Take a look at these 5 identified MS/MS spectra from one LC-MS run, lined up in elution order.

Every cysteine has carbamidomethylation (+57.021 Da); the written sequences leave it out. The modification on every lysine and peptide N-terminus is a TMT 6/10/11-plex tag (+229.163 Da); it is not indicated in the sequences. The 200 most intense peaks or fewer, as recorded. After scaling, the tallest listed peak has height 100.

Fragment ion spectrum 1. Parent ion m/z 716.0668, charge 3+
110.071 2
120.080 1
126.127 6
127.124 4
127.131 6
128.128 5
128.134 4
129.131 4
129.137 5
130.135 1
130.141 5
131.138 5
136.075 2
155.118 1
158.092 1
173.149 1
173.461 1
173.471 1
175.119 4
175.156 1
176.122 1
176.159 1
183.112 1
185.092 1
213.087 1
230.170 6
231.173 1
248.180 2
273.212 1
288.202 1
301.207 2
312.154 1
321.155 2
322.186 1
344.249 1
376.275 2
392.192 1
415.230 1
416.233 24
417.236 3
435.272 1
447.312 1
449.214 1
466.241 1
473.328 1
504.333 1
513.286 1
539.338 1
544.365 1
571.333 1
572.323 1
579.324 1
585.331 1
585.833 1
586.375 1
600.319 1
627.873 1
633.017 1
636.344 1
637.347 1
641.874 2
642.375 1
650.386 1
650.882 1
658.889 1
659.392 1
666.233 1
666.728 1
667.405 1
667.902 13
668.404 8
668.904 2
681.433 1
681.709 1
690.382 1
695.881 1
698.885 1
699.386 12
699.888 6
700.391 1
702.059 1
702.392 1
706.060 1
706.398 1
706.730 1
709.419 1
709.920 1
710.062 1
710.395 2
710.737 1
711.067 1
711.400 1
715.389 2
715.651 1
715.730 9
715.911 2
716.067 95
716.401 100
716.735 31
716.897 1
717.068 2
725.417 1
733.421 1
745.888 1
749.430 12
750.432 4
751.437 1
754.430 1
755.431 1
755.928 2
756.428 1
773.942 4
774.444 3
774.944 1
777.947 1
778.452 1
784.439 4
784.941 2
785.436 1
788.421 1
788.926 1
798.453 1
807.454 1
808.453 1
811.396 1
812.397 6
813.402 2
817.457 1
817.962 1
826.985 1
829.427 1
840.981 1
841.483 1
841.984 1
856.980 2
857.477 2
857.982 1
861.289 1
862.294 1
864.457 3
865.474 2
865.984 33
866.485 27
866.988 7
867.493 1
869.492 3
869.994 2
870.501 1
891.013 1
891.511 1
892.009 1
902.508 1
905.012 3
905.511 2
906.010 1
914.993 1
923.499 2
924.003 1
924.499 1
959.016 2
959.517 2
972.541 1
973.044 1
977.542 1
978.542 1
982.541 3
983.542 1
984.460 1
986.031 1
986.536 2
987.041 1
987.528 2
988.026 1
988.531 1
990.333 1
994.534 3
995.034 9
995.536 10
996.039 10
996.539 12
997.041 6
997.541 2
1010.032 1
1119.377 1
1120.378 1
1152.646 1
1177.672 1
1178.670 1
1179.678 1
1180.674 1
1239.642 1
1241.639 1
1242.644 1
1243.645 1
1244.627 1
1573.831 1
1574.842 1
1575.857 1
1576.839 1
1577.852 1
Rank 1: ADPSPDKIDLGIGAYR
Chance of being right: 99%
Error: -2.3 ppm | Intensity explained: 80% | From protein: Aspartate aminotransferase (CTHT_0031520, G0S4M3)
Fragment annotation: 126.13 (reporter ion), 127.12 (reporter ion), 127.13 (reporter ion), 128.13 (reporter ion), 128.13 (reporter ion), 129.13 (reporter ion), 129.14 (reporter ion), 130.14 (reporter ion), 130.14 (reporter ion), 131.14 (reporter ion), 136.08 (immonium Y), 158.09 (y1-NH3), 175.12 (y1), 176.12 (y1+i), 185.09 (internal PS), 213.09 (internal DP), 230.17 (tag ion), 231.17 (tag ion+i), 273.21 (a1), 301.21 (b1), 321.16 (y2-NH3), 392.19 (y3-NH3), 416.23 (b2), 417.24 (b2+i), 449.21 (y4-NH3), 466.24 (y4), 513.29 (b3), 572.32 (a4), 579.32 (y5), 585.33 (b7²⁺), 585.83 (b7²⁺+i), 586.38 (internal DKI), 600.32 (b4), 636.34 (y6), 637.35 (y6+i), 641.87 (b8²⁺), 642.38 (b8²⁺+i), 667.90 (y10²⁺), 668.40 (y10²⁺+i), 668.90 (y10²⁺+2i), 690.38 (b9-H2O²⁺), 699.39 (b9²⁺), 699.89 (b9²⁺+i), 700.39 (b9²⁺+2i), 710.06 (prec-H2O³⁺), 710.40 (prec-NH3³⁺), 716.07 (prec³⁺), 716.40 (prec³⁺+i), 716.74 (prec³⁺+2i), 717.07 (prec³⁺+3i), 725.42 (y11²⁺), 749.43 (y7), 750.43 (y7+i), 751.44 (y7+2i), 754.43 (internal PSPDK), 755.93 (b10²⁺), 756.43 (b10²⁺+i), 773.94 (y12²⁺), 774.44 (y12²⁺+i), 774.94 (y12²⁺+2i), 784.44 (b11²⁺), 784.94 (b11²⁺+i), 785.44 (b11²⁺+2i), 798.45 (internal PDKID), 812.40 (b6), 813.40 (b6+i), 817.46 (y13²⁺), 817.96 (y13²⁺+i), 840.98 (b12²⁺), 841.48 (b12²⁺+i), 841.98 (b12²⁺+2i), 856.98 (y14-H2O²⁺), 857.48 (y14-H2O²⁺+i), 857.98 (y14-H2O²⁺+2i), 864.46 (y8), 865.98 (y14²⁺), 866.49 (y14²⁺+i), 866.99 (y14²⁺+2i), 867.49 (y14²⁺+3i), 869.49 (b13²⁺), 869.99 (b13²⁺+i), 870.50 (b13²⁺+2i), 905.01 (b14²⁺), 905.51 (b14²⁺+i), 906.01 (b14²⁺+2i), 914.99 (y15-NH3²⁺), 923.50 (y15²⁺), 924.00 (y15²⁺+i), 924.50 (y15²⁺+2i), 977.54 (y9), 978.54 (y9+i), 986.54 (b15²⁺), 987.04 (b15²⁺+i)

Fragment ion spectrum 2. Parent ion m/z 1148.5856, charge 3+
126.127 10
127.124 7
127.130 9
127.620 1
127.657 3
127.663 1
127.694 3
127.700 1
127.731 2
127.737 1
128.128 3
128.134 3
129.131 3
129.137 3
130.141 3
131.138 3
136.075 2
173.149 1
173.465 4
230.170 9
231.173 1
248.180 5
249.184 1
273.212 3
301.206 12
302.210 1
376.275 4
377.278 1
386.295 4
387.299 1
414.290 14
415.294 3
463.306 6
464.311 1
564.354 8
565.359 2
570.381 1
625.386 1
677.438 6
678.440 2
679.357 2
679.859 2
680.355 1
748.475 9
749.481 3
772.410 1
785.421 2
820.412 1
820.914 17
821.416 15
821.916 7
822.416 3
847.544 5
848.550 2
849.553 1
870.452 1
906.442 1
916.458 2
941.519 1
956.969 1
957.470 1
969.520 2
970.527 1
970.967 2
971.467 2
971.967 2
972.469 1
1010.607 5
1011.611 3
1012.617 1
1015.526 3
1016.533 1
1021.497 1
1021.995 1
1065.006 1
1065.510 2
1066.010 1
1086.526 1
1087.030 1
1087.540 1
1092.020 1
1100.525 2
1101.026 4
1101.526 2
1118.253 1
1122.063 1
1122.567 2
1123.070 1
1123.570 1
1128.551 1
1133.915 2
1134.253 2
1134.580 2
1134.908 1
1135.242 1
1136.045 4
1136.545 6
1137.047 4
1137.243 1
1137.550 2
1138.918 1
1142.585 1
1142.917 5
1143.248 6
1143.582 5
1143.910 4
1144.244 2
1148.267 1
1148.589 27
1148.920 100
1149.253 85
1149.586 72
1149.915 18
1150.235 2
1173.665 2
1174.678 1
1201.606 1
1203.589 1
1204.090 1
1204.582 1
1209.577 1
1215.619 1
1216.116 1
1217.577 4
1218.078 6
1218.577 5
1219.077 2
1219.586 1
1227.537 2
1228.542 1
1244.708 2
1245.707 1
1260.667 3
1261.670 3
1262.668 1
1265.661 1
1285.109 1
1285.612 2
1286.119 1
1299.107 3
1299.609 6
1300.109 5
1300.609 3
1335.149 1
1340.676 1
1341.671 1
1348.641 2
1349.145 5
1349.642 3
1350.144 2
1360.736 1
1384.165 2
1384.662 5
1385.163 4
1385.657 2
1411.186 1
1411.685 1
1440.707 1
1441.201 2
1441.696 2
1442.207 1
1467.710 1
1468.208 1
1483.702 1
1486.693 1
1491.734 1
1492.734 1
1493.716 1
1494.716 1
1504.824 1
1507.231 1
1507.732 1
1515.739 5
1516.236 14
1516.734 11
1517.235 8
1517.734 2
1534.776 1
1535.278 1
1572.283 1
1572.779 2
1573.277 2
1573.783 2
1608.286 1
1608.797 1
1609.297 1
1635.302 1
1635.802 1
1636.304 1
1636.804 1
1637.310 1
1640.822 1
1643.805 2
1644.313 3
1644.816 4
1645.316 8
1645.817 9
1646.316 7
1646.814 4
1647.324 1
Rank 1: ALPNCMVWRPADGNETSAAYYVALTSK
Chance of being right: 99%
Error: -2.0 ppm | Intensity explained: 81% | From protein: Transketolase (CTHT_0066780, G0SGL7)
Fragment annotation: 126.13 (reporter ion), 127.12 (reporter ion), 127.13 (reporter ion), 128.13 (reporter ion), 128.13 (reporter ion), 129.13 (reporter ion), 129.14 (reporter ion), 130.14 (reporter ion), 131.14 (reporter ion), 136.08 (immonium Y), 230.17 (tag ion), 231.17 (tag ion+i), 273.21 (a1), 301.21 (b1), 302.21 (b1+i), 376.28 (y1), 377.28 (y1+i), 386.30 (a2), 387.30 (a2+i), 414.29 (b2), 415.29 (b2+i), 463.31 (y2), 464.31 (y2+i), 564.35 (y3), 565.36 (y3+i), 625.39 (b4), 677.44 (y4), 678.44 (y4+i), 679.36 (b9²⁺), 679.86 (b9²⁺+i), 680.36 (b9²⁺+2i), 748.48 (y5), 749.48 (y5+i), 785.42 (b5), 820.91 (b12²⁺), 821.42 (b12²⁺+i), 821.92 (b12²⁺+2i), 822.42 (b12²⁺+3i), 847.54 (y6), 848.55 (y6+i), 849.55 (y6+2i), 906.44 (b14²⁺), 916.46 (b6), 970.97 (b15²⁺), 971.47 (b15²⁺+i), 971.97 (b15²⁺+2i), 972.47 (b15²⁺+3i), 1010.61 (y7), 1011.61 (y7+i), 1012.62 (y7+2i), 1015.53 (b7), 1016.53 (b7+i), 1021.50 (b16²⁺), 1022.00 (b16²⁺+i), 1065.01 (b17²⁺), 1065.51 (b17²⁺+i), 1066.01 (b17²⁺+2i), 1092.02 (b18-NH3²⁺), 1100.53 (b18²⁺), 1101.03 (b18²⁺+i), 1101.53 (b18²⁺+2i), 1136.05 (b19²⁺), 1136.55 (b19²⁺+i), 1137.05 (b19²⁺+2i), 1137.55 (b19²⁺+3i), 1142.59 (prec-H2O³⁺), 1142.92 (prec-NH3³⁺), 1143.25 (prec-NH3³⁺+i), 1143.58 (prec-NH3³⁺+2i), 1143.91 (prec-NH3³⁺+3i), 1148.59 (prec³⁺), 1148.92 (prec³⁺+i), 1149.25 (prec³⁺+2i), 1149.59 (prec³⁺+3i), 1173.67 (y8), 1174.68 (y8+i), 1201.61 (b8), 1217.58 (b20²⁺), 1218.08 (b20²⁺+i), 1218.58 (b20²⁺+2i), 1219.08 (b20²⁺+3i), 1244.71 (y9), 1245.71 (y9+i), 1299.11 (b21²⁺), 1299.61 (b21²⁺+i), 1300.11 (b21²⁺+2i), 1300.61 (b21²⁺+3i), 1340.68 (b9-NH3), 1341.67 (b9-NH3+i), 1348.64 (b22²⁺), 1349.15 (b22²⁺+i), 1349.64 (b22²⁺+2i), 1350.14 (b22²⁺+3i), 1384.17 (b23²⁺), 1384.66 (b23²⁺+i), 1385.16 (b23²⁺+2i), 1385.66 (b23²⁺+3i), 1440.71 (b24²⁺), 1441.20 (b24²⁺+i), 1441.70 (b24²⁺+2i), 1442.21 (b24²⁺+3i), 1507.23 (y25-NH3²⁺), 1507.73 (y25-NH3²⁺+i), 1515.74 (y25²⁺), 1516.24 (y25²⁺+i), 1516.73 (y25²⁺+2i), 1517.24 (y25²⁺+3i), 1572.28 (y26²⁺), 1640.82 (b12)

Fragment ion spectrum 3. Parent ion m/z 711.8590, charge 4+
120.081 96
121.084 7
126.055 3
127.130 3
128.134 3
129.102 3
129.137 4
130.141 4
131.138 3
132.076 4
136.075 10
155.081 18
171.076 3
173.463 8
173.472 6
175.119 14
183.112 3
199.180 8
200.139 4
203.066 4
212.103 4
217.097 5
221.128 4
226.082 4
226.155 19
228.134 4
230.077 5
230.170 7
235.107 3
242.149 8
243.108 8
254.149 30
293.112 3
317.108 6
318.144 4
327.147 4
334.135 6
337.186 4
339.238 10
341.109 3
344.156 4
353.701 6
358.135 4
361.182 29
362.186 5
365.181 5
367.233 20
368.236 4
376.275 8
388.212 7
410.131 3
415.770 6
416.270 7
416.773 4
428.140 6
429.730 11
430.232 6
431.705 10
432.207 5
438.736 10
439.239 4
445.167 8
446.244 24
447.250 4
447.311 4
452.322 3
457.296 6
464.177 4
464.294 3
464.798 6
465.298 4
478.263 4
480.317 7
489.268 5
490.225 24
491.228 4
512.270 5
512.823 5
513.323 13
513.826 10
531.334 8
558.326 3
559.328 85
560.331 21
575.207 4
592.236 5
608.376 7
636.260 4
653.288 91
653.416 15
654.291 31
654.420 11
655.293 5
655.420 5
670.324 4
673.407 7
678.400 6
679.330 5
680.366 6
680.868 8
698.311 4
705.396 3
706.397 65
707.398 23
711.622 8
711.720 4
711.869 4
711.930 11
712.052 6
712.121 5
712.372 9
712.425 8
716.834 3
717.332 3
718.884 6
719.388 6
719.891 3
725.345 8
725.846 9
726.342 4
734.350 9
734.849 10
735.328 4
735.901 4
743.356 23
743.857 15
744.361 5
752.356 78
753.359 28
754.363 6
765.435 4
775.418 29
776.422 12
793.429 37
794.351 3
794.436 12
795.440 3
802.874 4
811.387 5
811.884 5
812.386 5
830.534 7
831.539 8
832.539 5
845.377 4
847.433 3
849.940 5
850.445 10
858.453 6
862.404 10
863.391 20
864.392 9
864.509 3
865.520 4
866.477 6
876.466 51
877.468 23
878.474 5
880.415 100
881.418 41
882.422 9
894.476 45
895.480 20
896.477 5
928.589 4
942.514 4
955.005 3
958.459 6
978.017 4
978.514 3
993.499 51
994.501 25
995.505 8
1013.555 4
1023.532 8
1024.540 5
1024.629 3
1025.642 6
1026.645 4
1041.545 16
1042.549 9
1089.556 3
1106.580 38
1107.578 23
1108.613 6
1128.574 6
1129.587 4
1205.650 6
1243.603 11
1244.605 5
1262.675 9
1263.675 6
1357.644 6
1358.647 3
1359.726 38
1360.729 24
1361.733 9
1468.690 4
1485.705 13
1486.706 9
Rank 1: SEIFSTFSDNQPGVLIQVYEGER
Chance of being right: 99%
Error: -3.9 ppm | Intensity explained: 74% | From protein: Heat shock protein 70-like protein (CTHT_0007430, G0RYP6)
Fragment annotation: 120.08 (immonium F), 121.08 (immonium F+i), 127.13 (reporter ion), 128.13 (reporter ion), 129.14 (reporter ion), 130.14 (reporter ion), 131.14 (reporter ion), 136.08 (immonium Y), 155.08 (internal PG), 175.12 (y1), 200.14 (internal QV-CO), 203.07 (internal SD), 217.10 (internal FS-H2O), 228.13 (internal QV), 230.08 (internal DN), 230.17 (tag ion), 235.11 (internal FS), 242.15 (internal IQ), 243.11 (internal NQ), 254.15 (internal PGV), 293.11 (internal YE), 317.11 (internal SDN), 318.14 (y5-H2O²⁺), 327.15 (y5²⁺), 344.16 (y3-NH3), 358.14 (internal DNQ), 361.18 (y3), 362.19 (y3+i), 367.23 (internal PGVL), 368.24 (internal PGVL+i), 431.71 (y7-H2O²⁺), 432.21 (y7-H2O²⁺+i), 445.17 (internal SDNQ), 446.24 (b2), 447.25 (b2+i), 464.18 (internal FSDN), 480.32 (internal PGVLI), 490.23 (y4), 491.23 (y4+i), 531.33 (a3), 559.33 (b3), 560.33 (b3+i), 608.38 (internal PGVLIQ), 636.26 (y5-NH3), 653.29 (y5), 654.29 (y5+i), 655.29 (y5+2i), 678.40 (a4), 680.37 (y12²⁺), 680.87 (y12²⁺+i), 706.40 (b4), 707.40 (b4+i), 734.35 (y6-H2O), 735.33 (y6-NH3), 752.36 (y6), 753.36 (y6+i), 754.36 (y6+2i), 765.44 (a5), 775.42 (b5-H2O), 776.42 (b5-H2O+i), 793.43 (b5), 794.44 (b5+i), 795.44 (b5+2i), 862.40 (y7-H2O), 863.39 (y7-NH3), 864.39 (y7-NH3+i), 866.48 (a6), 876.47 (b6-H2O), 877.47 (b6-H2O+i), 878.47 (b6-H2O+2i), 880.42 (y7), 881.42 (y7+i), 882.42 (y7+2i), 894.48 (b6), 895.48 (b6+i), 896.48 (b6+2i), 993.50 (y8), 994.50 (y8+i), 995.51 (y8+2i), 1013.56 (a7), 1023.53 (b7-H2O), 1024.54 (b7-H2O+i), 1041.55 (b7), 1042.55 (b7+i), 1089.56 (y9-NH3), 1106.58 (y9), 1107.58 (y9+i), 1128.57 (b8), 1205.65 (y10), 1243.60 (b9), 1244.61 (b9+i), 1262.68 (y11), 1263.68 (y11+i), 1357.64 (b10), 1358.65 (b10+i), 1359.73 (y12), 1360.73 (y12+i), 1361.73 (y12+2i), 1468.69 (b11-NH3), 1485.71 (b11), 1486.71 (b11+i)

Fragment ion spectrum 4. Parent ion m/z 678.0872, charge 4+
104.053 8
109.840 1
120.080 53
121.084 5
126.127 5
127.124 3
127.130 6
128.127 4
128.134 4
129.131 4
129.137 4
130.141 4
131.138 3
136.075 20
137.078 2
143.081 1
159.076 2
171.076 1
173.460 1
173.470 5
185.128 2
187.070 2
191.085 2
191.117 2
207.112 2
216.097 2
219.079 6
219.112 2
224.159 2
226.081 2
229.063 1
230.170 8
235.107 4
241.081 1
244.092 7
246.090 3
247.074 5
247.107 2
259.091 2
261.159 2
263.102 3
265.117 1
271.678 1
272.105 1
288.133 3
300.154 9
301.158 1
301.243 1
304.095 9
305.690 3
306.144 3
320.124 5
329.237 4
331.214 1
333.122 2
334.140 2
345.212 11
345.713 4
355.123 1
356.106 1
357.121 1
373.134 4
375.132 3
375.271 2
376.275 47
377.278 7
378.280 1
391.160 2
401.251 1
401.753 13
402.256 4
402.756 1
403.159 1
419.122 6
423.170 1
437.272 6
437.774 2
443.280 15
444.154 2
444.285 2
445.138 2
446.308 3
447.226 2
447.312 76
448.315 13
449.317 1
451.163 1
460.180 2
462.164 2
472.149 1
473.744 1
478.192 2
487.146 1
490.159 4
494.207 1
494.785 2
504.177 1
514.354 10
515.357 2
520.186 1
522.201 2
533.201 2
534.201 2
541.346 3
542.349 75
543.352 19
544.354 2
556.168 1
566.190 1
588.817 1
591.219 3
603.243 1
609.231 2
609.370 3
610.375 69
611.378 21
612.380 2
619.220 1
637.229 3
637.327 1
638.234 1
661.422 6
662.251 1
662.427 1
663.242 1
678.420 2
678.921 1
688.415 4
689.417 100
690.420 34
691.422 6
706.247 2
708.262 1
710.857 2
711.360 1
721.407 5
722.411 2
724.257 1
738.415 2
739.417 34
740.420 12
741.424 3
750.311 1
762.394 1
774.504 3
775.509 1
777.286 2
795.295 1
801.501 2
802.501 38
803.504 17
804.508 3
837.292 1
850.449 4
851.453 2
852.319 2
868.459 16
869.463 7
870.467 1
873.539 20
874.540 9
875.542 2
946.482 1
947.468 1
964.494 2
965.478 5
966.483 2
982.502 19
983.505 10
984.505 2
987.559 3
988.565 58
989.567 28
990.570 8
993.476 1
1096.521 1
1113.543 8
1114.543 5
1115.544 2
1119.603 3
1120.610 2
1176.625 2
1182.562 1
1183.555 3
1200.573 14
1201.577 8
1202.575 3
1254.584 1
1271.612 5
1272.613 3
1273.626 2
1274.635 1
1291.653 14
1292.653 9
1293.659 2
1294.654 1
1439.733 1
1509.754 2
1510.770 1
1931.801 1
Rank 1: VNVFLADMGDFASMNEEYAK
Chance of being right: 99%
Error: -1.3 ppm | Intensity explained: 88% | From protein: Uncharacterized protein (CTHT_0059590, G0SET0)
Fragment annotation: 104.05 (immonium M), 120.08 (immonium F), 121.08 (immonium F+i), 126.13 (reporter ion), 127.12 (reporter ion), 127.13 (reporter ion), 128.13 (reporter ion), 128.13 (reporter ion), 129.13 (reporter ion), 129.14 (reporter ion), 130.14 (reporter ion), 131.14 (reporter ion), 136.08 (immonium Y), 137.08 (immonium Y+i), 159.08 (internal AS), 185.13 (internal LA), 187.07 (internal AD), 191.09 (internal SM-CO), 191.12 (internal FA-CO), 207.11 (internal YA-CO), 216.10 (internal NE-CO), 219.08 (internal SM), 219.11 (internal FA), 224.16 (y2²⁺), 226.08 (internal NE-H2O), 230.17 (tag ion), 235.11 (internal YA), 241.08 (internal EE-H2O), 244.09 (internal NE), 246.09 (internal MN), 247.07 (internal DM), 259.09 (internal EE), 261.16 (internal FL), 263.10 (internal DF), 288.13 (internal FAS-H2O), 300.15 (internal LAD), 301.16 (internal LAD+i), 301.24 (a1), 304.10 (internal DMG), 305.69 (y3²⁺), 306.14 (internal FAS), 320.12 (internal GDF), 329.24 (b1), 333.12 (internal SMN), 334.14 (internal DFA), 355.12 (internal NEE-H2O), 357.12 (internal MNE-H2O), 373.13 (internal NEE), 375.13 (internal MNE), 376.28 (y1), 377.28 (y1+i), 378.28 (y1+2i), 391.16 (internal GDFA), 419.12 (internal DMGD), 443.28 (b2), 444.29 (b2+i), 447.23 (internal FLAD), 447.31 (y2), 448.32 (y2+i), 449.32 (y2+2i), 451.16 (internal MGDF), 462.16 (internal SMNE), 504.18 (internal MNEE), 514.35 (a3), 515.36 (a3+i), 542.35 (b3), 543.35 (b3+i), 544.35 (b3+2i), 610.38 (y3), 611.38 (y3+i), 612.38 (y3+2i), 661.42 (a4), 662.43 (a4+i), 689.42 (b4), 690.42 (b4+i), 691.42 (b4+2i), 721.41 (y4-H2O), 722.41 (y4-H2O+i), 739.42 (y4), 740.42 (y4+i), 741.42 (y4+2i), 774.50 (a5), 775.51 (a5+i), 802.50 (b5), 803.50 (b5+i), 804.51 (b5+2i), 850.45 (y5-H2O), 851.45 (y5-H2O+i), 868.46 (y5), 869.46 (y5+i), 870.47 (y5+2i), 873.54 (b6), 874.54 (b6+i), 875.54 (b6+2i), 964.49 (y6-H2O), 965.48 (y6-NH3), 966.48 (y6-NH3+i), 982.50 (y6), 983.51 (y6+i), 984.51 (y6+2i), 988.57 (b7), 989.57 (b7+i), 990.57 (b7+2i), 1096.52 (y7-NH3), 1113.54 (y7), 1114.54 (y7+i), 1115.54 (y7+2i), 1119.60 (b8), 1120.61 (b8+i), 1176.63 (b9), 1182.56 (y8-H2O), 1183.56 (y8-NH3), 1200.57 (y8), 1201.58 (y8+i), 1202.58 (y8+2i), 1254.58 (y9-NH3), 1271.61 (y9), 1272.61 (y9+i), 1273.63 (y9+2i), 1274.64 (y9+3i), 1291.65 (b10), 1292.65 (b10+i), 1293.66 (b10+2i), 1294.65 (b10+3i), 1509.75 (b12), 1510.77 (b12+i)

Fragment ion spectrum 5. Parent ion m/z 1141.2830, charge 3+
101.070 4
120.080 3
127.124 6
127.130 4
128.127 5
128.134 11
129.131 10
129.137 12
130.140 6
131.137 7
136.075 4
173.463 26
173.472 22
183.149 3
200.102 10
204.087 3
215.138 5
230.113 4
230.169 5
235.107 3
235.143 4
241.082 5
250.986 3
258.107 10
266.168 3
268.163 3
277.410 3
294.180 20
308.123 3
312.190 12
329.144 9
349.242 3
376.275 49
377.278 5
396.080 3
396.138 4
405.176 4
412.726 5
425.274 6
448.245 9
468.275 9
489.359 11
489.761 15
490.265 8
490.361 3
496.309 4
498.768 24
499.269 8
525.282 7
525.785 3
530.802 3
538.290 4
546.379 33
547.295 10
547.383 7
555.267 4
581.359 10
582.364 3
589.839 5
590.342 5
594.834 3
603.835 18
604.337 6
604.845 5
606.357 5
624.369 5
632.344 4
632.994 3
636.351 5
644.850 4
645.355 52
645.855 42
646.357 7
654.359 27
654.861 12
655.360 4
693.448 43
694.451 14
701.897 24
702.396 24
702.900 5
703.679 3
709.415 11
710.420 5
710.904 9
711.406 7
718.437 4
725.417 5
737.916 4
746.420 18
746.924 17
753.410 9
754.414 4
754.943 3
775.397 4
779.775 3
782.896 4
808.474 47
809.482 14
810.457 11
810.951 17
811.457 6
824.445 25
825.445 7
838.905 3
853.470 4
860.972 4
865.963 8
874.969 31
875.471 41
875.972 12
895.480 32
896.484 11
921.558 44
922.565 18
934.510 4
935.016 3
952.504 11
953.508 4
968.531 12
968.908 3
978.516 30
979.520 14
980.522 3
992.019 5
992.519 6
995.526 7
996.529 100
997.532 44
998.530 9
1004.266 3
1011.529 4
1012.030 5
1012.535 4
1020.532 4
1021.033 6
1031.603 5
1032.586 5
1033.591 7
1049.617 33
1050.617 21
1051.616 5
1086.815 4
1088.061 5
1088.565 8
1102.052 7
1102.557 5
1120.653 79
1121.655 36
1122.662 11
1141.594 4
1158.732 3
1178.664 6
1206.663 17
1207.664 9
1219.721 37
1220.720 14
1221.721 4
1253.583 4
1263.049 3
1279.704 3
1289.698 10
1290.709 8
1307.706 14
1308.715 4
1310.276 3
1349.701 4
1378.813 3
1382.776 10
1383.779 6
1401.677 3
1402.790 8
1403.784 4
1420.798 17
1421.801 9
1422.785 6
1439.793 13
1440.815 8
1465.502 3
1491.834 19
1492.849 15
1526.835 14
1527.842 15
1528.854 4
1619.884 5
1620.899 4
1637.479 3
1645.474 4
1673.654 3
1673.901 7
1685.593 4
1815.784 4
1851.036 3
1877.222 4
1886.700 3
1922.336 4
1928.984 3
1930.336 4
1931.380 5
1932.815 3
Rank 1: THLQDATPLTLAQEFSGYVAQLDFGIK
Chance of being right: 99%
Error: -1.8 ppm | Intensity explained: 82% | From protein: fumarate hydratase (CTHT_0012530, G0S168)
Fragment annotation: 101.07 (immonium Q), 120.08 (immonium F), 127.12 (reporter ion), 127.13 (reporter ion), 128.13 (reporter ion), 128.13 (reporter ion), 129.13 (reporter ion), 129.14 (reporter ion), 130.14 (reporter ion), 131.14 (reporter ion), 136.08 (immonium Y), 200.10 (internal AQ), 215.14 (internal LT), 230.11 (internal QE-CO), 230.17 (tag ion), 235.11 (internal FS), 258.11 (internal QE), 294.18 (internal TPL-H2O), 308.12 (internal SGY), 312.19 (internal TPL), 329.14 (internal AQE), 376.28 (y1), 377.28 (y1+i), 405.18 (internal QEF), 412.73 (b5²⁺), 425.27 (internal PLTL), 448.25 (b6²⁺), 468.28 (b2), 489.36 (y2), 489.76 (b7-H2O²⁺), 490.27 (b7-H2O²⁺+i), 490.36 (y2+i), 496.31 (internal PLTLA), 498.77 (b7²⁺), 499.27 (b7²⁺+i), 538.29 (b8-H2O²⁺), 546.38 (y3), 547.30 (b8²⁺), 547.38 (y3+i), 581.36 (b3), 582.36 (b3+i), 594.83 (b9-H2O²⁺), 603.84 (b9²⁺), 604.34 (b9²⁺+i), 604.85 (b9²⁺+2i), 624.37 (internal PLTLAQ), 645.36 (b10-H2O²⁺), 645.86 (b10-H2O²⁺+i), 646.36 (b10-H2O²⁺+2i), 654.36 (b10²⁺), 654.86 (b10²⁺+i), 655.36 (b10²⁺+2i), 693.45 (y4), 694.45 (y4+i), 701.90 (b11-H2O²⁺), 702.40 (b11-H2O²⁺+i), 702.90 (b11-H2O²⁺+2i), 709.42 (b4), 710.42 (b4+i), 710.90 (b11²⁺), 711.41 (b11²⁺+i), 746.42 (b12²⁺), 746.92 (b12²⁺+i), 808.47 (y5), 809.48 (y5+i), 824.45 (b5), 825.45 (b5+i), 865.96 (b14-H2O²⁺), 874.97 (b14²⁺), 875.47 (b14²⁺+i), 875.97 (b14²⁺+2i), 895.48 (b6), 896.48 (b6+i), 921.56 (y6), 922.57 (y6+i), 968.53 (a7), 978.52 (b7-H2O), 979.52 (b7-H2O+i), 980.52 (b7-H2O+2i), 992.02 (b16²⁺), 992.52 (b16²⁺+i), 996.53 (b7), 997.53 (b7+i), 998.53 (b7+2i), 1011.53 (b17-H2O²⁺), 1012.03 (b17-H2O²⁺+i), 1012.54 (b17-H2O²⁺+2i), 1020.53 (b17²⁺), 1021.03 (b17²⁺+i), 1031.60 (y7-H2O), 1032.59 (y7-NH3), 1049.62 (y7), 1050.62 (y7+i), 1051.62 (y7+2i), 1102.05 (b18²⁺), 1102.56 (b18²⁺+i), 1120.65 (y8), 1121.66 (y8+i), 1122.66 (y8+2i), 1178.66 (a9), 1206.66 (b9), 1207.66 (b9+i), 1219.72 (y9), 1220.72 (y9+i), 1221.72 (y9+2i), 1289.70 (b10-H2O), 1290.71 (b10-H2O+i), 1307.71 (b10), 1308.72 (b10+i), 1382.78 (y10), 1383.78 (y10+i), 1402.79 (b11-H2O), 1403.78 (b11-H2O+i), 1420.80 (b11), 1421.80 (b11+i), 1422.79 (y11-NH3), 1439.79 (y11), 1491.83 (b12), 1492.85 (b12+i), 1526.84 (y12), 1527.84 (y12+i), 1528.85 (y12+2i), 1619.88 (b13), 1620.90 (b13+i), 1673.90 (y13)

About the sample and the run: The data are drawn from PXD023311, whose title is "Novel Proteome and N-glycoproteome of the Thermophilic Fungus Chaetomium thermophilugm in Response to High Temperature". Sampled organism(s): Thermochaetoides thermophila. Sample details: strain: CGMCC 3.17990; material: mycelium; medium: CCM medium; time: 3 days growth; temperature: 30, 50 and 55 °C mixed in one TMT set; fraction: 1. Digest: trypsin. MS instrument: Q Exactive Plus | fragmentation: HCD.